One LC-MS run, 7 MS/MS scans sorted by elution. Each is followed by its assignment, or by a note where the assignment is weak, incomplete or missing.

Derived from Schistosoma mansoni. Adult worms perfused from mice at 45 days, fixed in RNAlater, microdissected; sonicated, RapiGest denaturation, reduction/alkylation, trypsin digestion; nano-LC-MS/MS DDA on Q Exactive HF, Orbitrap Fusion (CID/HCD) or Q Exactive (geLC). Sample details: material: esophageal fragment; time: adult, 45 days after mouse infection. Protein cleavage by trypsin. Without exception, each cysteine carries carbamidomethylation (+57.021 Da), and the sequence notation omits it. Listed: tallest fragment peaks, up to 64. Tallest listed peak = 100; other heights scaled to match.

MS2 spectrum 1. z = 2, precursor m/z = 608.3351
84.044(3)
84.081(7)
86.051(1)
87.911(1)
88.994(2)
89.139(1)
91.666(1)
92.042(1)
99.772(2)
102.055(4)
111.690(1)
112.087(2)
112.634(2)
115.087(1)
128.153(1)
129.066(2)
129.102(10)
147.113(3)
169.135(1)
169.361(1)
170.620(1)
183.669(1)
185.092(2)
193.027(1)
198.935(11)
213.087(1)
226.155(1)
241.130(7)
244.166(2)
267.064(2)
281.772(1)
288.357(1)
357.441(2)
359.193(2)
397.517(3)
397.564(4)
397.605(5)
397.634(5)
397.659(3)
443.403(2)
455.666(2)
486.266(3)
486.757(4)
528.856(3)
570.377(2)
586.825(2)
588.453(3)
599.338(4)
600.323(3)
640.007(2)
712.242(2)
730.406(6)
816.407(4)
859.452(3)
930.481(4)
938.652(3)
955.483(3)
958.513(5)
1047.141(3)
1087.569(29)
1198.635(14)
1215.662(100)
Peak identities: 147.113 (y1) | 244.166 (y2) | 570.377 (y5) | 730.406 (y6) | 859.452 (y7) | 958.513 (y8) | 486.266 (b4) | 816.407 (b7) | 486.757 (b8++) | 129.102 (y1-H2O) | 226.155 (y2-H2O) | 241.130 (b2-NH3) | 955.483 (b8-NH3) | 599.338 (precursor-H2O++) | 1215.662 (precursor) | 84.044 (Imm-E-H2O) | 84.081 (Imm-K-NH3) | 102.055 (Imm-E) | 112.087 (Imm-R-NH3)
Candidate: TRVECAVRPK, 90%

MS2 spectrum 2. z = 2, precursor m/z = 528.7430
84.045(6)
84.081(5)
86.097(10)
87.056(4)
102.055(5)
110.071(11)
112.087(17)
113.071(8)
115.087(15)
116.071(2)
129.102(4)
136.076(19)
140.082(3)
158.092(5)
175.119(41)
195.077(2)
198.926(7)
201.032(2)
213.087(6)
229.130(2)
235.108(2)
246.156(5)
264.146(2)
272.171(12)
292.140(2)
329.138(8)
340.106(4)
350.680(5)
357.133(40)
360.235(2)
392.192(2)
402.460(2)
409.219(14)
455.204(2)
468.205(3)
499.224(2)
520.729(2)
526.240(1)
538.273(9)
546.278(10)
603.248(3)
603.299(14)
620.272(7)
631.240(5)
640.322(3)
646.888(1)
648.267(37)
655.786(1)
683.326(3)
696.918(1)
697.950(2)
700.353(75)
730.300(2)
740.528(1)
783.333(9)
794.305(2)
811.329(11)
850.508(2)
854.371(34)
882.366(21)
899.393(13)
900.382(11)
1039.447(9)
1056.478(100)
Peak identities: 175.119 (y1) | 409.219 (y3) | 648.267 (b6) | 882.366 (b8) | 158.092 (y1-NH3) | 392.192 (y3-NH3) | 620.272 (a6) | 854.371 (a8) | 1056.478 (precursor) | 86.097 (Imm-L/I) | 112.087 (Imm-R-NH3)
Candidate: TAICSDFSR, 25%

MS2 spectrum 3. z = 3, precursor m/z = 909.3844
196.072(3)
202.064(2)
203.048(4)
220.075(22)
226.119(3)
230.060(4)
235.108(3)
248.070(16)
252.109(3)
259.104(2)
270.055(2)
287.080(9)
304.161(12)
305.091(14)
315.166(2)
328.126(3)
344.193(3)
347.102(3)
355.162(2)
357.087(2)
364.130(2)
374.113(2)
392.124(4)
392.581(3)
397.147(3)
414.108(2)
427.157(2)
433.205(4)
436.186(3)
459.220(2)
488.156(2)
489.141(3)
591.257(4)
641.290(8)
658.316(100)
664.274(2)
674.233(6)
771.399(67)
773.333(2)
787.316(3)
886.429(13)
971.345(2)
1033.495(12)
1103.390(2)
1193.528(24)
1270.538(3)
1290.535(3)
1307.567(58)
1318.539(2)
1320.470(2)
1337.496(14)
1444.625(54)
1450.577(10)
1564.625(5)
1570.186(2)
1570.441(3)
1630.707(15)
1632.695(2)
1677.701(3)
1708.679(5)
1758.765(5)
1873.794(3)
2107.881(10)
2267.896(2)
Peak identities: 304.161 (y2) | 433.205 (y3) | 658.316 (y5) | 771.399 (y6) | 886.429 (y7) | 1033.495 (y8) | 1193.528 (y9) | 1307.567 (y10) | 1444.625 (y11) | 1630.707 (y12) | 1758.765 (y13) | 1873.794 (y14) | 2107.881 (y16) | 248.070 (b2) | 305.091 (b3) | 392.124 (b4) | 641.290 (y5-NH3) | 1290.535 (y10-NH3) | 230.060 (b2-H2O) | 287.080 (b3-H2O) | 374.113 (b4-H2O) | 488.156 (b6-H2O) | 220.075 (a2) | 364.130 (a4) | 226.119 (internal-PQ) | 235.108 (internal-SF) | 252.109 (internal-HN) | 259.104 (internal-GSGG) | 315.166 (internal-SGGI) | 355.162 (internal-PQE)
Candidate: CSGSGGISFDQWHNCFDIPQEER, 99%

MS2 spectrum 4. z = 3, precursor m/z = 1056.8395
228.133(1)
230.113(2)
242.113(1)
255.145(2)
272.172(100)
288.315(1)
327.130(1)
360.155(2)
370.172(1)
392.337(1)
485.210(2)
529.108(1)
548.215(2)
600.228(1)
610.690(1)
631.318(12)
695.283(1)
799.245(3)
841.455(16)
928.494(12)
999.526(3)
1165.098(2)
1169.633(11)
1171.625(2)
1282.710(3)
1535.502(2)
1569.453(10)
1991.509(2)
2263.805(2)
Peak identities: 272.172 (y2) | 631.318 (y5) | 841.455 (y7) | 928.494 (y8) | 999.526 (y9) | 1169.633 (y11) | 1282.710 (y12) | 548.215 (b5) | 695.283 (b6) | 255.145 (y2-NH3) | 242.113 (b3-H2O) | 370.172 (b4-H2O) | 228.133 (internal-NL) | 230.113 (internal-TQ) | 360.155 (internal-PFD)
Candidate: ASTQCFYETNLNNTNQLIGASPLPFDPR, 90%

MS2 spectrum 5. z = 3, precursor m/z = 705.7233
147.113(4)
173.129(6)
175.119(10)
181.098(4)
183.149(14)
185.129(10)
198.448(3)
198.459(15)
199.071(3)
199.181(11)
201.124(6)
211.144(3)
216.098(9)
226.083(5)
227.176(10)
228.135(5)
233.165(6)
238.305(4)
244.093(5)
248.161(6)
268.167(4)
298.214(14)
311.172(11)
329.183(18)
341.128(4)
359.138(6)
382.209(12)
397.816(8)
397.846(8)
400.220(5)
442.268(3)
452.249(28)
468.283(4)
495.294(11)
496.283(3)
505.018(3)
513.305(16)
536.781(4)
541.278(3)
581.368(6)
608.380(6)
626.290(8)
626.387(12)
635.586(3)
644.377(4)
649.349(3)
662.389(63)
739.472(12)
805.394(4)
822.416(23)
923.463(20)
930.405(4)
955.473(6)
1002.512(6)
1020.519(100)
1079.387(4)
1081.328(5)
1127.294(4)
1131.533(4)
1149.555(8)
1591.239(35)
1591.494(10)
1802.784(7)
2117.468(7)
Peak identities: 147.113 (y1) | 248.161 (y2) | 452.249 (y4) | 662.389 (y6) | 822.416 (y7) | 923.463 (y8) | 1020.519 (y9) | 1149.555 (y10) | 201.124 (b2) | 329.183 (b3) | 442.268 (b4) | 513.305 (b5) | 626.387 (b6) | 739.472 (b7) | 644.377 (y6-H2O) | 805.394 (y7-NH3) | 1002.512 (y9-H2O) | 311.172 (b3-H2O) | 495.294 (b5-H2O) | 496.283 (b5-NH3) | 608.380 (b6-H2O) | 173.129 (a2) | 183.149 (internal-PI-CO) | 185.129 (internal-LA) | 199.181 (internal-LL-CO) | 211.144 (internal-PI) | 216.098 (internal-SQ) | 226.083 (internal-NE-H2O) | 227.176 (internal-LL) | 228.135 (internal-IN) | 244.093 (internal-NE) | 268.167 (internal-PIG) | 298.214 (internal-LAL) | 341.128 (internal-PTC-H2O) | 359.138 (internal-PTC) | 400.220 (internal-SQLA)
Candidate: ISQLALLINEPTCPIGFTK, 99%

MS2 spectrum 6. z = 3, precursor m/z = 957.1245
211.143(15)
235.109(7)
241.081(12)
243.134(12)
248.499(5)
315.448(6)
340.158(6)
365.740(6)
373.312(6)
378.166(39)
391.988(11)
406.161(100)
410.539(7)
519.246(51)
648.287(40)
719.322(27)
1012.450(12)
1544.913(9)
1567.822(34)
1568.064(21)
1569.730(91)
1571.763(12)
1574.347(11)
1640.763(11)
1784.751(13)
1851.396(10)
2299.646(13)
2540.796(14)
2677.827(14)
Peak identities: 1012.450 (y9) | 1569.730 (y14) | 1640.763 (y15) | 406.161 (b3) | 519.246 (b4) | 648.287 (b5) | 719.322 (b6) | 241.081 (b2-H2O) | 378.166 (a3) | 211.143 (internal-PL) | 243.134 (internal-IE)
Candidate: [Acetyl]-TDFIEAVSNPLAPDVFVGHGDFTNHK, 90%

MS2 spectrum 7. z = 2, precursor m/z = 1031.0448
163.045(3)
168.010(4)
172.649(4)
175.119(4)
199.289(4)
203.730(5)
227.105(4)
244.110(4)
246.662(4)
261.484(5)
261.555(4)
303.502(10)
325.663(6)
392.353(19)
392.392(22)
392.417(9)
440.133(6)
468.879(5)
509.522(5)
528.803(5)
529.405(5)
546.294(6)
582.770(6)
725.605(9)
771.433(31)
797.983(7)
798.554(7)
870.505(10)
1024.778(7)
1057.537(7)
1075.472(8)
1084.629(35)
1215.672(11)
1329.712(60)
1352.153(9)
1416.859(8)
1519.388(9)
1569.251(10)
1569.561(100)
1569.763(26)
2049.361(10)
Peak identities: 175.119 (y1) | 771.433 (y7) | 870.505 (y8) | 1084.629 (y10) | 1215.672 (y11) | 1329.712 (y12) | 244.110 (b2)
Candidate: WGFDLINMTLVPEVSLAR, 90%